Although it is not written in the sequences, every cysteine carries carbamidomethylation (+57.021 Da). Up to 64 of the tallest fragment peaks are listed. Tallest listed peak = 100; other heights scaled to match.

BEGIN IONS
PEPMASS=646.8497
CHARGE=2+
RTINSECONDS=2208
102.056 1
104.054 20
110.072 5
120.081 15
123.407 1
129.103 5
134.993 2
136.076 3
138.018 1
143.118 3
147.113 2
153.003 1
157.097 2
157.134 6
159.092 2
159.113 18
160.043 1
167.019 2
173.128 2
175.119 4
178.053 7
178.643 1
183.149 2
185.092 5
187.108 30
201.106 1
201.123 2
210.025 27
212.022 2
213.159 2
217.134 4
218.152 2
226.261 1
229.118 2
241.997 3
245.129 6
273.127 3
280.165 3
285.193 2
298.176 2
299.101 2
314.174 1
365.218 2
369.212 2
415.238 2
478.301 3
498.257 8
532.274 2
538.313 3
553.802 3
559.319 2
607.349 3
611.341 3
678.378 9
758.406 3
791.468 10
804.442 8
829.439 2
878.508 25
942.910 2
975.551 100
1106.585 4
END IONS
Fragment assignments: 102.056 (immonium E); 104.054 (immonium M); 120.081 (immonium F); 129.103 (y1-H2O); 147.113 (y1); 157.097 (int(PS-CO)); 159.113 (a2); 185.092 (int(PS)); 187.108 (b2); 201.123 (y2-NH3); 218.152 (y2); 280.165 (int(PSL-H2O)); 298.176 (int(PSL)); 365.218 (y3); 369.212 (int(PSLA)); 478.301 (y4); 498.257 (int(PSLAE)); 553.802 (y10²⁺); 607.349 (y5); 611.341 (int(PSLAEI)); 678.378 (y6); 791.468 (y7); 878.508 (y8); 975.551 (y9); 1106.585 (y10)
Best match: SVMPSLAEIFAK 99%
Modified residues: none | Formula: C59H97N13O17S | Theoretical neutral mass: 1291.6846 Da | Precursor error: +0.2 ppm | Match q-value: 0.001 | Source protein: ATP-citrate synthase (ACA1_058740, L8GXB0) | Protein positions: 567-578 | Species: Acanthamoeba castellanii | Termini: one end was not made by the enzyme | Order taken from the database: S1-V2

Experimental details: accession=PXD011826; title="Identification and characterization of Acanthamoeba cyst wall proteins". The material is from Acanthamoeba castellanii str. Neff. The sample: strain: Neff; material: purified mature cyst walls. Digest: trypsin.